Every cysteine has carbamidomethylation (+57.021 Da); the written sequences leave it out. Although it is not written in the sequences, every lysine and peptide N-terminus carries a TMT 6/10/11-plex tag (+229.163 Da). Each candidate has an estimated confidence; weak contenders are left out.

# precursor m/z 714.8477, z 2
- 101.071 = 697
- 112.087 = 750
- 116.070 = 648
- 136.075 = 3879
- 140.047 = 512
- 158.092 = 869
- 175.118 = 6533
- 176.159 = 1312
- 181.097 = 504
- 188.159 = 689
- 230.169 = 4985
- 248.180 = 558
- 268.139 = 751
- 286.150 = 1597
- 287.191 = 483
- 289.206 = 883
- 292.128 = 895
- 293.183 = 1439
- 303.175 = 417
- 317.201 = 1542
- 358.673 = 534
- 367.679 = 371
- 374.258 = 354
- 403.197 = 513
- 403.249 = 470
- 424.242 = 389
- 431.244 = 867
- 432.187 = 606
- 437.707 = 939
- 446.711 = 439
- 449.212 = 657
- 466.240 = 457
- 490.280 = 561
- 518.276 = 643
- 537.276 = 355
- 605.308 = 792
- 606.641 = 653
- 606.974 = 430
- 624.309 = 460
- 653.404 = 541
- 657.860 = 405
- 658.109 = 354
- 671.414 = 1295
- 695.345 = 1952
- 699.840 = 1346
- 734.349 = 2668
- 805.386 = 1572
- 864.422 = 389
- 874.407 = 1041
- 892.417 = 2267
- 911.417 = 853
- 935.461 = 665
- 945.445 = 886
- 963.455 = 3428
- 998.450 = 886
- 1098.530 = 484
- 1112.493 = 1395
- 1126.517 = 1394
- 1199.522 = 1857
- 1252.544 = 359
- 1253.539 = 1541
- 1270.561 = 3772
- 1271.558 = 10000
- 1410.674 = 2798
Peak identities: 175.118 [y1 +R], 303.175 [y2 +Q], 466.240 [y3 +Y], 537.276 [y4 +A], 624.309 [y5 +S], 695.345 [y6 +A], 911.417 [y8 +SE], 998.450 [y9 +S], 1112.493 [y10 +N], 317.201 [b1 +S], 431.244 [b2 +N], 518.276 [b3 +S], 605.308 [b4 +S], 734.349 [b5 +E], 805.386 [b6 +A], 892.417 [b7 +S], 963.455 [b8 +A], 1126.517 [b9 +Y], 158.092 [y1-NH3], 286.150 [y2-NH3], 449.212 [y3-NH3], 874.407 [b7-H2O], 945.445 [b8-H2O], 289.206 [a1], 403.249 [a2], 490.280 [a3], 864.422 [a7], 935.461 [a8], 1098.530 [a9], 292.128 [int. YQ], 101.071 [imm Q], 112.087 [imm R-NH3], 136.075 [imm Y], 230.169 [intact tag]
ID: SNSSEASAYQR
Match confidence: 99%
Other contenders: none found
PTMs: only the fixed ones
Monoisotopic mass: 1427.6844 Da
Precursor mass error: -2.5 ppm
Share of listed intensity explained: 57%
Organism: Nematostella vectensis
Neutral mass: 1427.681 Da

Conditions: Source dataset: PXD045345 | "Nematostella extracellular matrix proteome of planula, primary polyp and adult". Origin (species): Nematostella vectensis. Sample conditions: material: decellularized mesoglea (extracellular matrix). Protease used: trypsin. Run on Q Exactive.